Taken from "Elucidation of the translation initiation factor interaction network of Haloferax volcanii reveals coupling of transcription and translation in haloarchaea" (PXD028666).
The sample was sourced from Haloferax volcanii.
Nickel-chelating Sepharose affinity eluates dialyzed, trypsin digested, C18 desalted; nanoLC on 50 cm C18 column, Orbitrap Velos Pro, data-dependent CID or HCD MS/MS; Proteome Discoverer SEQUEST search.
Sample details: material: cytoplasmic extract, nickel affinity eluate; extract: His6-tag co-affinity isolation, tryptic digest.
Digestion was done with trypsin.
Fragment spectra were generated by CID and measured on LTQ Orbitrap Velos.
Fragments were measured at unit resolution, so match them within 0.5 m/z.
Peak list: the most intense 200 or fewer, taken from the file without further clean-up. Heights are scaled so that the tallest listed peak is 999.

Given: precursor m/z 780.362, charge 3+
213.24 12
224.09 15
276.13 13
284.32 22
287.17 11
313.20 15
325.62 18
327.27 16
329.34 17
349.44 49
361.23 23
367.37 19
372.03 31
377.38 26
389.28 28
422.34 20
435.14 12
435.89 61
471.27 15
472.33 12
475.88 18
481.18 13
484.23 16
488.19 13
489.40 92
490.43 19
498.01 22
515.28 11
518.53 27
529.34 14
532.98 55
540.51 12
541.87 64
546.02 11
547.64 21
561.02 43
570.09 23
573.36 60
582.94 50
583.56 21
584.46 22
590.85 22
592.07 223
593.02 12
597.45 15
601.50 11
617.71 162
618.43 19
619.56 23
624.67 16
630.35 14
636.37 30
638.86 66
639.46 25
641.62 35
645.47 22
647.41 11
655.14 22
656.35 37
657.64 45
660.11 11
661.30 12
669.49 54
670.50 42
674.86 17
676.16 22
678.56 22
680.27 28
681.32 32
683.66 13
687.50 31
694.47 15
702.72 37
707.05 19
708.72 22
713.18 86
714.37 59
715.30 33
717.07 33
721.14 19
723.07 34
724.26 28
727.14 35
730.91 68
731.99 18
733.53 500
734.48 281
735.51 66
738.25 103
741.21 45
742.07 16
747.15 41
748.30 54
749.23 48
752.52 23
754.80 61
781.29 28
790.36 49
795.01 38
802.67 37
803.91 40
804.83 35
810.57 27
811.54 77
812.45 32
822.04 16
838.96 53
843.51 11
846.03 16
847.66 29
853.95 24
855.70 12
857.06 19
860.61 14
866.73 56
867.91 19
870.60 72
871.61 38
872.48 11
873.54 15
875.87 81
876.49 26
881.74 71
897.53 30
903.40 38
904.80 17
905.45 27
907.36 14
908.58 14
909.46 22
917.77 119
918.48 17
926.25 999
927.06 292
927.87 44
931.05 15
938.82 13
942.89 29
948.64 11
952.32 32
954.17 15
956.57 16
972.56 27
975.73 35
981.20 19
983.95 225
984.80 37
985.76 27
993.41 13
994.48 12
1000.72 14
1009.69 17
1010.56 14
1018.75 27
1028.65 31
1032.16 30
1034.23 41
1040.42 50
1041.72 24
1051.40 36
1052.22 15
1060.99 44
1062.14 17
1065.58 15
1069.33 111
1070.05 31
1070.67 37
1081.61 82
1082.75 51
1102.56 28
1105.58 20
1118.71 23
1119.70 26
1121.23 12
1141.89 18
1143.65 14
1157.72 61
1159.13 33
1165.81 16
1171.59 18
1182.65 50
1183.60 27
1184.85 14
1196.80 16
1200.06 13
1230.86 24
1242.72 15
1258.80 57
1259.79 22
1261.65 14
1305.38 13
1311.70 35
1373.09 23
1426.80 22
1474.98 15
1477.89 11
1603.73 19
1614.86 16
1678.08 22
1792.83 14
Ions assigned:
489.40: y4
636.37: y5 +F
733.53: y6 +P
870.60: y7 +H
1081.61: y9 +PN
1182.65: y10 +T
592.07: y10 2+
1311.70: y11 +E
738.25: y12 2+ +Y
811.54: y13 2+ +F
875.87: y14 2+ +K
983.95: y16 2+ +N[Deamidated]T
1069.33: y18 2+ +GN
713.18: y18 3+
1119.70: y19 2+ +T
1028.65: b9
1157.72: b10 +E
1258.80: b11 +T
678.56: b12 2+ +P
1018.75: b18 2+
573.36: b6-NH3
617.71: y15 3+ or b16 3+
926.25: y15 2+ or b16 2+
490.43: y4 iso1
734.48: y6 iso1
871.61: y7 iso1
1082.75: y9 iso1
1183.60: y10 iso1
1259.79: b11 iso1
Proposed sequence: TTGNN[Deamidated]TKFYETPNHPFQGER (leaning, 65%); else TTGN[Deamidated]NTKFYETPNHPFQGER (doubtful, 10%); else TTGNNTKFYETPN[Deamidated]HPFQGER (doubtful, 5%)
These differ only in where the modification sits.
Protein match: Small ribosomal subunit protein uS4 (rps4, A0A558G966)
Residues: 2-21
Protein's organism: Haloferax volcanii
Observed mass: 2338.064 Da